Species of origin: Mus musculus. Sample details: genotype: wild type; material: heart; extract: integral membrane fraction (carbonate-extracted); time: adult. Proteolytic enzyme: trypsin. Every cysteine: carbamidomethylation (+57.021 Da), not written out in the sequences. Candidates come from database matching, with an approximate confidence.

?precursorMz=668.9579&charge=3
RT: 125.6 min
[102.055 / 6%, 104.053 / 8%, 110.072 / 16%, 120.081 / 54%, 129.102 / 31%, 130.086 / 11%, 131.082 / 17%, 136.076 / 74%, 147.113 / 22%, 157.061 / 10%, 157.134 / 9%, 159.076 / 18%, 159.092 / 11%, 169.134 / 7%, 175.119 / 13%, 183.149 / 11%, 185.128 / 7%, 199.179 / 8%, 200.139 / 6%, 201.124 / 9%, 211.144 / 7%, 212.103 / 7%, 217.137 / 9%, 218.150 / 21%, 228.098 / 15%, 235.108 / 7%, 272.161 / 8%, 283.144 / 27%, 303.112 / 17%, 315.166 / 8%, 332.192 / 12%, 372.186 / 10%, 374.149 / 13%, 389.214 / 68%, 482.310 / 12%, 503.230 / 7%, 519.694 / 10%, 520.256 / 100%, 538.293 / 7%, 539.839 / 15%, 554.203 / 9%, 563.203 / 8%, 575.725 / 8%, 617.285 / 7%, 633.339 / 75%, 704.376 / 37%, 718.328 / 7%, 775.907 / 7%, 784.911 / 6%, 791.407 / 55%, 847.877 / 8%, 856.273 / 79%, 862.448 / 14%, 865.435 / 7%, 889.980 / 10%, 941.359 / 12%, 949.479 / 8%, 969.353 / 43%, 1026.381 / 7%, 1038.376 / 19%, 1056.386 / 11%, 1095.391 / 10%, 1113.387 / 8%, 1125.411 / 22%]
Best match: YFDSFGDLSSASAIMGNAK with an aluminium ion in place of three protons (+23.958 Da); the site is not settled
Confidence: fairly high, 90%
Labelled peaks:
[102.055 / 6% "?", 104.053 / 8% "M immonium", 110.072 / 16% "?", 120.081 / 54% "F immonium", 129.102 / 31% "y1-H2O", 130.086 / 11% "y1-NH3", 131.082 / 17% "internal-SA-CO", 136.076 / 74% "Y immonium", 147.113 / 22% "y1", 157.061 / 10% "?", 157.134 / 9% "internal-AI-CO", 159.076 / 18% "internal-SA", 159.092 / 11% "?", 169.134 / 7% "?", 175.119 / 13% "?", 183.149 / 11% "?", 185.128 / 7% "internal-AI", 199.179 / 8% "?", 200.139 / 6% "y2-H2O", 201.124 / 9% "y2-NH3", 211.144 / 7% "?", 212.103 / 7% "?", 217.137 / 9% "?", 218.150 / 21% "y2", 228.098 / 15% "?", 235.108 / 7% "internal-SF", 272.161 / 8% "internal-SAI", 283.144 / 27% "a2", 303.112 / 17% "internal-MGN", 315.166 / 8% "y3-NH3", 332.192 / 12% "y3", 372.186 / 10% "y4-NH3", 374.149 / 13% "internal-MGNA", 389.214 / 68% "y4", 482.310 / 12% "?", 503.230 / 7% "y5-NH3", 519.694 / 10% "?", 520.256 / 100% "y5", 538.293 / 7% "?", 539.839 / 15% "?", 554.203 / 9% "?", 563.203 / 8% "?", 575.725 / 8% "?", 617.285 / 7% "?", 633.339 / 75% "y6", 704.376 / 37% "y7", 718.328 / 7% "?", 775.907 / 7% "?", 784.911 / 6% "?", 791.407 / 55% "y8", 847.877 / 8% "y17++", 856.273 / 79% "b7", 862.448 / 14% "y9", 865.435 / 7% "?", 889.980 / 10% "?", 941.359 / 12% "a8", 949.479 / 8% "y10", 969.353 / 43% "b8", 1026.381 / 7% "?", 1038.376 / 19% "b9-H2O", 1056.386 / 11% "b9", 1095.391 / 10% "?", 1113.387 / 8% "?", 1125.411 / 22% "b10-H2O"]